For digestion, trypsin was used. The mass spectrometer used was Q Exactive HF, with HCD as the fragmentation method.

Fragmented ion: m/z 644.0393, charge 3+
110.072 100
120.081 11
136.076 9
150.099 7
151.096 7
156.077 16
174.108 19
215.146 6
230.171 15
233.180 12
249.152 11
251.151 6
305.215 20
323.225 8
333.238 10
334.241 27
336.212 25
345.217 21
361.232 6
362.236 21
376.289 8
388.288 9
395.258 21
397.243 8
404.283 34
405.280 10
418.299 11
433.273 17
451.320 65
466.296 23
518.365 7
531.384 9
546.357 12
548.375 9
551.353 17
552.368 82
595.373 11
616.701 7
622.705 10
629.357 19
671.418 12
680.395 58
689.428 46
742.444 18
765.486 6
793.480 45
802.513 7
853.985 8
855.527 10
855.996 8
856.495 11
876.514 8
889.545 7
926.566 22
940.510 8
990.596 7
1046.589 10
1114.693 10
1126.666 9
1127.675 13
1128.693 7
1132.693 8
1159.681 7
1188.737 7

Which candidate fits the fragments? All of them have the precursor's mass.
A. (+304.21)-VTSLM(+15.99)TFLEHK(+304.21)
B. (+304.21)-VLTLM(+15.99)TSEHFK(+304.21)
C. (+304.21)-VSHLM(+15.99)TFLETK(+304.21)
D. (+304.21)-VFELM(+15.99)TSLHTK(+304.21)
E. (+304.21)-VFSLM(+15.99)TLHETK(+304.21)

Pick D, (+304.21)-VFELM(+15.99)TSLHTK(+304.21). Matched fragment ions of the b and y series: 2 for A, 2 for B, 3 for C, 12 for D and 4 for E.

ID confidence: 0.99
Explained peaks:
imm(H) 110.072
imm(F) 120.081
int(LH) 251.151
cleaved tag 305.215
y3-H2O(2+) 336.212
y3(2+) 345.217
a1 376.289
b1 404.283
y1 451.320
b2 551.353
y2 552.368
parent-CH4SO(3+) 622.705
y3-H2O 671.418
b3 680.395
y3 689.428
a4 765.486
b4 793.480
y4 802.513
b5-CH4SO 876.514
y5 889.545
b5 940.510
y6 990.596